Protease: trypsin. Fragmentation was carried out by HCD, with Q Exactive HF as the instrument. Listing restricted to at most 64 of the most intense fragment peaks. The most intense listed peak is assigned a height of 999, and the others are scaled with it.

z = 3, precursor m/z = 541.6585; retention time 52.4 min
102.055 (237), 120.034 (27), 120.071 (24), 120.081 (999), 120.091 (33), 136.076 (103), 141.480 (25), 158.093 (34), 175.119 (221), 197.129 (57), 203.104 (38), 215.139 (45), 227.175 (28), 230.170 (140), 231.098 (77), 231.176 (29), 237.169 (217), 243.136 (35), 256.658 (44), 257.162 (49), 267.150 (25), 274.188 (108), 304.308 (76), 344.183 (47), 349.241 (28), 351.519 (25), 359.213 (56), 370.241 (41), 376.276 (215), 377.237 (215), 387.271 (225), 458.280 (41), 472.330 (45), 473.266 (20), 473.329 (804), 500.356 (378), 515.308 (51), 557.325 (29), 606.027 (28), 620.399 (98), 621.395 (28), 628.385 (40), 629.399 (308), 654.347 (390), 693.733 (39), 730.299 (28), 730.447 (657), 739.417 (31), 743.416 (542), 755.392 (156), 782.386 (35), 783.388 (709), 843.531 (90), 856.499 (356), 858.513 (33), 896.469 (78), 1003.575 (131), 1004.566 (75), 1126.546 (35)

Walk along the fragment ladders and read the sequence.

The precursor, m/z 541.6585 with charge state 3+, has neutral mass 1621.954 Da.

We read the y series from the C-terminus, starting from water plus a proton (19.018):
y1 376.276: +357.258 = K(+229.16)
y2 473.329: +97.053 = P
y3 620.399: +147.070 = F
Difference between MH+ and the last y ion: 1002.56 = a gap that this step does not resolve

b series, read from the N-terminus, beginning at a proton (1.007):
b1 359.213: +358.206 = E with the terminal +229.16
b2 458.280: +99.067 = V
b3 515.308: +57.028 = G
b4 628.385: +113.077 = L/I
b5 743.416: +115.031 = D
b6 856.499: +113.083 = L/I
b7 1003.575: +147.076 = F
The last b ion falls 601.38 short of MH+ minus water, which corresponds to a gap that this step does not resolve

Result: [TMT6plex]-EVGLDLFFPK[TMT6plex], 1621.949 Da (calculated). Note that the steps do not separate L from I.

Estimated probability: 99%
Peaks accounted for:
376.276: y1
473.329: y2
237.169: y2²⁺
620.399: y3
359.213: b1
458.280: b2
515.308: b3
628.385: b4
743.416: b5
856.499: b6
1003.575: b7
102.055: imm. E
120.081: imm. F
230.170: cleaved tag